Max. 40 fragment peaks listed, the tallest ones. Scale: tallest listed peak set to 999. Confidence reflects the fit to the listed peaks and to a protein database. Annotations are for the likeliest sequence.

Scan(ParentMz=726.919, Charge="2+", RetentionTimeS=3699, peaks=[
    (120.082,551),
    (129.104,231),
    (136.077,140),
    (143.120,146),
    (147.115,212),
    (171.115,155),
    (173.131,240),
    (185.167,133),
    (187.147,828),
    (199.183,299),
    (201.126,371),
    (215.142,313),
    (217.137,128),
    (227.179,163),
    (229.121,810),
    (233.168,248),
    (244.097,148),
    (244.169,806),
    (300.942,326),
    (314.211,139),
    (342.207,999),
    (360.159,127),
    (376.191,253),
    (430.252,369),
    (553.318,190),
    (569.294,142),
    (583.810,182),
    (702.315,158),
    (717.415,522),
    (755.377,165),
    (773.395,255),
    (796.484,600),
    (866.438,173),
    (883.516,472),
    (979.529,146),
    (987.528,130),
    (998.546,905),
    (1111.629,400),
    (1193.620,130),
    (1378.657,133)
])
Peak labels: 147.12 y1 +K, 244.17 y2 +P, 430.25 y3 +W, 796.48 y7, 883.52 y8 +S, 998.55 y9 +D, 1111.63 y10 +L, 229.12 b2 +LD, 342.21 b3 +L, 129.10 y1-H2O, 201.13 a2, 314.21 a3, 199.18 int LL-CO, 227.18 int LL, 553.32 int PGVLW
Match: LDLLDSPGVLWPK
P(correct): 99%
Mods: none
Chemical formula: C69H109N15O19
Monoisotopic mass: 1451.8024 Da
Share of listed intensity explained: 54%
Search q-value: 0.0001
Precursor neutral mass: 1451.823 Da
Stretches of unproven order: L1-D2, P7-L10

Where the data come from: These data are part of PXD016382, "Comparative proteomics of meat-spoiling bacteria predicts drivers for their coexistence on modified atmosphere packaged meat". Recorded for this sample: material: bacterial cells; medium: meat simulation medium; time: exponential growth phase. The protein sample was treated with trypsin for digestion. Instrument: Q Exactive HF-X (fragmentation by HCD).